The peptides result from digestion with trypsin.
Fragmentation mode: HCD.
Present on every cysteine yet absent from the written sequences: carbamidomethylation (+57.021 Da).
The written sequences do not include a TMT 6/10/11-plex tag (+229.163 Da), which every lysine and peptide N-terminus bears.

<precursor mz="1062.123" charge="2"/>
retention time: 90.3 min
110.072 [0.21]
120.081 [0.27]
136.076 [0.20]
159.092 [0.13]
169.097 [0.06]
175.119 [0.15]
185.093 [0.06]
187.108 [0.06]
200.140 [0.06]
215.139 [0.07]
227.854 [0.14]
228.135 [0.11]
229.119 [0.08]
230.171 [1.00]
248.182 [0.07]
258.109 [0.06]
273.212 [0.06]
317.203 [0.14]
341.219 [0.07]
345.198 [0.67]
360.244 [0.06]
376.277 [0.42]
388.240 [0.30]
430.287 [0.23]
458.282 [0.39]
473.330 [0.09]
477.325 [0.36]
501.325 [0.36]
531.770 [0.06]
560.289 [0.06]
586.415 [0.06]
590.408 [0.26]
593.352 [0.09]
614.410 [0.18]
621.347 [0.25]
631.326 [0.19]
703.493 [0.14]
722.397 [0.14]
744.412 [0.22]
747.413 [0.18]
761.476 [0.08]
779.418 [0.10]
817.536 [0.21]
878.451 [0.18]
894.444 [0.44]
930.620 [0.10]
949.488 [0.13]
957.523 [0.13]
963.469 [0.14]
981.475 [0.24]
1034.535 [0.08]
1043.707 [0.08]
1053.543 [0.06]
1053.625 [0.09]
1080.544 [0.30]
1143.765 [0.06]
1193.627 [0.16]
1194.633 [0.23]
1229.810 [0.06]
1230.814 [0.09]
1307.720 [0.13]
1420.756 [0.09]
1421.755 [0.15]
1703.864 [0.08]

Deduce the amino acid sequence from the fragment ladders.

Precursor m/z 1062.123, charge 2+, neutral mass 2122.231 Da.

Stepping through the y ions from the C-terminus, beginning from water plus a proton (19.018):
y1 376.277: +357.259 = K(+229.16)
y2 477.325: +101.048 = T
y3 590.408: +113.083 = L/I
y4 703.493: +113.085 = L/I
y5 817.536: +114.043 = N
y6 930.620: +113.084 = L/I
y7 1043.707: +113.087 = L/I
y9 1229.810: +186.103 = a gap that fits S + V (order open)
Taking the last y ion from MH+ leaves 893.43 = a stretch that the mass alone does not identify

b series from the N-terminal end, starting value H+ (1.007):
b1 345.198: +344.191 = D with the terminal +229.16
b2 458.282: +113.084 = L/I
b3 621.347: +163.065 = Y
b4 722.397: +101.050 = T
b5 779.418: +57.021 = G
b6 894.444: +115.026 = D
b7 981.475: +87.031 = S
b8 1080.544: +99.069 = V
b9 1193.627: +113.083 = L/I
b11 1420.756: +227.129 = a gap that fits A + R, or L/I + N, or Q + V (order open)

Match = DIYTGDSVLINIITK, mass (calc.) = 2122.229 Da. The mass differences alone cannot distinguish L from I.

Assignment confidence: high
Fragment matches: whole tag 230.171; b1 345.198; b6 894.444; y1 376.277; b2 458.282; y2 477.325; b8 1080.544; y3 590.408; b3 621.347; b7 981.475; b9 isotope 1194.633; a2 430.287; y5 817.536; immonium Y 136.076; b9 1193.627; b11 isotope 1421.755; b4 722.397; b7-H2O 963.469; a1 317.203; y4 703.493; internal-IN 228.135; b5 779.418; y6 930.620; b11 1420.756; a3 593.352; y7 1043.707; internal-LIN 341.219; internal-IT 215.139; internal-SV-H2O 169.097; y9 1229.810; internal-IN-CO 200.140; internal-SV 187.108